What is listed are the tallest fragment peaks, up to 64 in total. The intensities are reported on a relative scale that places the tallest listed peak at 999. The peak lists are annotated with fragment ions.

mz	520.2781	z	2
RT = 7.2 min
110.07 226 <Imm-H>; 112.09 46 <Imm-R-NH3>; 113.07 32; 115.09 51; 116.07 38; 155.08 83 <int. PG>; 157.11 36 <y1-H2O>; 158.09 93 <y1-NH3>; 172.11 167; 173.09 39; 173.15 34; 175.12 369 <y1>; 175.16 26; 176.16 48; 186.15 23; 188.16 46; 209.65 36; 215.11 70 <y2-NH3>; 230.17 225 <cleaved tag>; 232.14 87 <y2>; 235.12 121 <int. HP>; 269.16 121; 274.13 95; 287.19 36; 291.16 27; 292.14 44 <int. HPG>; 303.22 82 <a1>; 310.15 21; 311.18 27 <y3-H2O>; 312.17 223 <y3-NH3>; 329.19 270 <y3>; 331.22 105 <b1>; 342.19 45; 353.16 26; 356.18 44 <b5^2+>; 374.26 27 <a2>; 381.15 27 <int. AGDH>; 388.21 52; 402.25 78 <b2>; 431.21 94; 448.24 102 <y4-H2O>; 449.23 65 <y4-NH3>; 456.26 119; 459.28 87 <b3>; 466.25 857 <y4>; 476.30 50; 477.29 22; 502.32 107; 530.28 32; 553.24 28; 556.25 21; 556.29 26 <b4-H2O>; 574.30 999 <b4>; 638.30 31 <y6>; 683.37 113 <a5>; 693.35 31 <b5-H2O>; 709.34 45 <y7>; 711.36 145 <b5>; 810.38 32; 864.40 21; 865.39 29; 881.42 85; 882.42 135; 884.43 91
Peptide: [TMT6plex]-TAGDHPGR
Estimated confidence: almost certain, 99%
Runners-up: none close
PTMs: a TMT 6/10/11-plex tag on the N-terminus | Precursor mass error: +0.7 ppm | Intensity explained: 72% | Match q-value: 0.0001 | Observed mass: 1038.542 Da | Residues whose order the peaks leave open: none

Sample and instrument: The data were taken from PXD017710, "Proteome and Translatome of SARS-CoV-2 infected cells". The sample was prepared from Homo sapiens. The sample: run type: fraction series; material: cells; fraction: 1. Protease: trypsin. These are HCD spectra acquired on Q Exactive HF.